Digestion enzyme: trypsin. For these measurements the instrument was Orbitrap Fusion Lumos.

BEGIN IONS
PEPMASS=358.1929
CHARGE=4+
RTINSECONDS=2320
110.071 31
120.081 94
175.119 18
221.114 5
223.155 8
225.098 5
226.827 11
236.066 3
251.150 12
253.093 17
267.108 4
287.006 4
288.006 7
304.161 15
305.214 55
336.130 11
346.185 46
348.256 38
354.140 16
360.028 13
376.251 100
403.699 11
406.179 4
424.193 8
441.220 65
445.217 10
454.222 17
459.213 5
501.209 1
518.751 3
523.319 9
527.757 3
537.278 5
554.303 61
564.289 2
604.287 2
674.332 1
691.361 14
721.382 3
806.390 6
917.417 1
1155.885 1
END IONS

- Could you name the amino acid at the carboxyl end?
  R (arginine).

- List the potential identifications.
  [TMTpro]-AFTDHLHER
Certainty: 0.99
Alternatives: n/a

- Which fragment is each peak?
  110.071 imm H; 120.081 imm F; 175.119 y(1); 221.114 y(3)(2+); 223.155 int. HL-28; 225.098 int. DH-28; 251.150 int. HL; 253.093 int. DH; 267.108 int. HE; 304.161 y(2); 305.214 intact tag; 336.130 int. TDH-18; 346.185 y(5)(2+); 348.256 a(1); 354.140 int. TDH; 376.251 b(1); 403.699 y(6)(2+); 424.193 y(3)-17; 441.220 y(3); 445.217 y(7)-18(2+); 454.222 y(7)(2+); 501.209 int. FTDH; 518.751 y(8)-18(2+); 523.319 b(2); 527.757 y(8)(2+); 537.278 y(4)-17; 554.303 y(4); 674.332 y(5)-17; 691.361 y(5); 721.382 b(4)-18; 806.390 y(6)

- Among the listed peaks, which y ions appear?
  y1, y2, y3, y4, y5, y6, y7 and y8.

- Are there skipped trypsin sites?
  No, none.